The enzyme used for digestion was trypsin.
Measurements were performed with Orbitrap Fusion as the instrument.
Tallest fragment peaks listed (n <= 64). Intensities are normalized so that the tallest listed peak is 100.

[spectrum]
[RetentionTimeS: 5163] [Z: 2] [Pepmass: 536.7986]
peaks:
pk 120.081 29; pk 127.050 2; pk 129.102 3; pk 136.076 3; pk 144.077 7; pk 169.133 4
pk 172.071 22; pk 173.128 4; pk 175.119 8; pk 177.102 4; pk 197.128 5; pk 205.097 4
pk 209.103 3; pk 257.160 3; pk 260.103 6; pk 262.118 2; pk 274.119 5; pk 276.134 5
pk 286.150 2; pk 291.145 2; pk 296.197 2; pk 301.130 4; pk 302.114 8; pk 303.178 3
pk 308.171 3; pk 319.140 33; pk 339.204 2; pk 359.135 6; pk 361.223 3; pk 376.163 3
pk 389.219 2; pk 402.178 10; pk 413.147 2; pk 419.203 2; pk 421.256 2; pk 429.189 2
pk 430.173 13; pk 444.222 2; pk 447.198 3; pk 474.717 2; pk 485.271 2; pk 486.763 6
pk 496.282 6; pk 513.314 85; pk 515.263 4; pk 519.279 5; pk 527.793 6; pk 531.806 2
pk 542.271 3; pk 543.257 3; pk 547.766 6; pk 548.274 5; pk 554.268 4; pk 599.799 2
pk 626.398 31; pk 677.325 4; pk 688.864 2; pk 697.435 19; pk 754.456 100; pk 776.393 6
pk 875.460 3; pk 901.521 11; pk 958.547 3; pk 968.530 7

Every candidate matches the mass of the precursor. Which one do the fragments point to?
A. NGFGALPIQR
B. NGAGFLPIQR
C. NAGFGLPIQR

A, sequence NGFGALPIQR. Matched ions (b and y): 12 for A, 8 for B and 6 for C.

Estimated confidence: 0.99
Annotated peaks: 120.081 [F immonium], 144.077 [a2], 172.071 [b2], 175.119 [y1], 177.102 [GF-CO internal], 205.097 [GF internal], 262.118 [GFG internal], 276.134 [FGA internal], 286.150 [y2-NH3], 291.145 [a3], 301.130 [b3-H2O], 302.114 [b3-NH3], 303.178 [y2], 319.140 [b3], 339.204 [PIQ internal], 359.135 [b4-NH3], 376.163 [b4], 389.219 [FGAL internal], 419.203 [a5], 429.189 [b5-H2O], 430.173 [b5-NH3], 447.198 [b5], 513.314 [y4], 527.793 [parent-H2O++], 542.271 [b6-H2O], 543.257 [b6-NH3], 626.398 [y5], 697.435 [y6], 754.456 [y7], 901.521 [y8], 958.547 [y9]